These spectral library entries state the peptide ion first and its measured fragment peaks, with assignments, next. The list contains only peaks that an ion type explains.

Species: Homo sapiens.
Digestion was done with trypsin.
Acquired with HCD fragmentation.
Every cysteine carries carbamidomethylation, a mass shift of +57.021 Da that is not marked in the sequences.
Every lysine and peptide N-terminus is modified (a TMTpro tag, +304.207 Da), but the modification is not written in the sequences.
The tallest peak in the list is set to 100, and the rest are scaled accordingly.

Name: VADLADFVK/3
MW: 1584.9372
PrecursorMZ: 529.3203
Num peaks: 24
120.0804 100 immonium F
185.1281 1 int LA
187.0712 4 int AD
219.1490 6 int FV-CO
235.1075 12 int DF-CO
247.1436 1 int FV
263.1024 3 int DF
275.6985 1 y(2)++
300.1552 3 int ADL
305.2150 5 whole tag
376.2878 4 a(1)
404.2837 16 b(1)
451.3205 79 y(1)
475.3206 9 b(2)
550.3885 35 y(2)
590.3469 90 b(3)
675.4361 3 a(4)
697.4567 7 y(3)
703.4309 34 b(4)
774.4672 8 b(5)
812.4832 7 y(4)
889.4944 54 b(6)
1008.5688 1 a(7)
1036.5623 2 b(7)
Certainty: confident, 99%

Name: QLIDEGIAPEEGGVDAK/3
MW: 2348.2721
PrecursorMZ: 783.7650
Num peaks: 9
305.2142 39 whole tag
433.2739 31 b(1)
451.3211 100 y(1)
522.3574 38 y(2)
546.3569 32 b(2)
637.3838 62 y(3)
659.4396 29 b(3)
774.4673 31 b(4)
960.5306 41 b(6)
Certainty: confident, 99%

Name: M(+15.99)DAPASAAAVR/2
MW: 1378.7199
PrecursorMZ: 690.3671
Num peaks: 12
175.1186 16 y(1)
257.1601 3 y(2)-NH3
469.2395 3 int PASAAA
487.2976 4 y(5)
503.2790 10 b(2)-CH4SO
567.2775 4 b(2)
638.3138 6 b(3)
658.3670 100 precursor-CH4SO++
742.4162 14 y(8)
813.4547 51 y(9)
928.4814 10 y(10)
1042.5449 3 b(9)-CH4SO
Certainty: confident, 99%

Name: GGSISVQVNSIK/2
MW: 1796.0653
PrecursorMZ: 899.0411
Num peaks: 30
305.2148 20 whole tag
362.2363 14 b(1)
419.2580 11 b(2)
451.3205 100 y(1)
478.2951 11 a(3)
506.2897 45 b(3)
564.4033 25 y(2)
591.3788 25 a(4)
619.3735 52 b(4)
651.4360 38 y(3)
688.3951 21 b(5)-H2O
706.4045 65 b(5)
765.4791 52 y(4)
777.4804 13 a(6)
787.4625 30 b(6)-H2O
805.4733 49 b(6)
864.5467 35 y(5)
890.5264 13 precursor-NH3++
905.5356 13 a(7)
933.5317 87 b(7)
975.5802 15 y(6)-NH3
992.6055 30 y(6)
1032.6000 42 b(8)
1091.6715 11 y(7)
1146.6418 29 b(9)
1178.7032 24 y(8)
1215.6639 10 b(10)-H2O
1233.6738 23 b(10)
1328.7527 9 b(11)-H2O
1346.7621 10 b(11)
Certainty: confident, 99%

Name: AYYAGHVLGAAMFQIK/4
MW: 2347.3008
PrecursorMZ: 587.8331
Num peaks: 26
110.0712 37 immonium H
120.0806 100 immonium F
276.1337 7 int FQ
282.7068 2 y(2)++
305.2156 3 whole tag
376.2521 2 b(1)
451.3210 66 y(1)
484.2517 78 b(6)++
533.7856 43 b(7)++
539.3146 3 b(2)
564.4047 36 y(2)
590.3279 20 b(8)++
618.8380 33 b(9)++
619.3394 41 b(9)++ 13C
654.3564 33 b(10)++
654.8575 46 b(10)++ 13C
675.4366 10 y(3)-NH3
689.8747 26 b(11)++
690.3763 44 b(11)++ 13C
692.4626 6 y(3)
702.3783 3 b(3)
773.4154 6 b(4)
830.4371 31 b(5)
839.5312 2 y(4)
939.5071 2 a(6)
967.4977 5 b(6)
Certainty: confident, 99%